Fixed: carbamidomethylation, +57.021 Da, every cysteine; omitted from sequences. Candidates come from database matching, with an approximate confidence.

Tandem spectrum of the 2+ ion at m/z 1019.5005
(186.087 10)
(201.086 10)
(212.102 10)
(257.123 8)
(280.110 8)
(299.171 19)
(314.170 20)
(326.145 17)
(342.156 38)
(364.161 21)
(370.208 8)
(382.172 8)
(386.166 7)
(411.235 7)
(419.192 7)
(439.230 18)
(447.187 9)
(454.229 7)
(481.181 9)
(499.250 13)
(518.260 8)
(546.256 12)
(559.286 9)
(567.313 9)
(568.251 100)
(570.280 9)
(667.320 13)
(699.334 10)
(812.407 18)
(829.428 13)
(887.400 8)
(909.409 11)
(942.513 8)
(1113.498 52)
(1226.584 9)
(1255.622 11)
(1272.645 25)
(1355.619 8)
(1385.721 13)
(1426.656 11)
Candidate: IGQAELAEIPEGYVPEHW (confidence 99%)
Elemental formula: C94H136N22O29
Monoisotopic mass: 2036.9844 Da
Bond coverage: 11 of 17
Source protein: NADH dehydrogenase [ubiquinone] 1 beta subcomplex subunit 5, mitochondrial (NDUFB5, O43674)
Protein's organism: Homo sapiens
Order not shown by the fragments: I1-Q3, P10-E11, G12-Y13, P15-E16, H17-W18
What each peak is: int. GQ 186.087, int. AE 201.086, int. GQA 257.123, b3+ 299.171, int. AEL 314.170, y2+ 342.156, int. PEH 364.161, b4+ 370.208, int. GQAE 386.166, int. PEGY 447.187, b5+ 499.250, int. PEGYV 546.256, y4+ 568.251, y5+ 667.320, b8+ 812.407, y7+ 887.400, y9+ 1113.498, y10+ 1226.584, y11+ 1355.619, y12+ 1426.656

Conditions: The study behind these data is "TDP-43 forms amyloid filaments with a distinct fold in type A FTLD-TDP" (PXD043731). The material is from Homo sapiens. The digesting enzyme was chymotrypsin. For these measurements the instrument was Orbitrap Eclipse and fragmentation was done by HCD.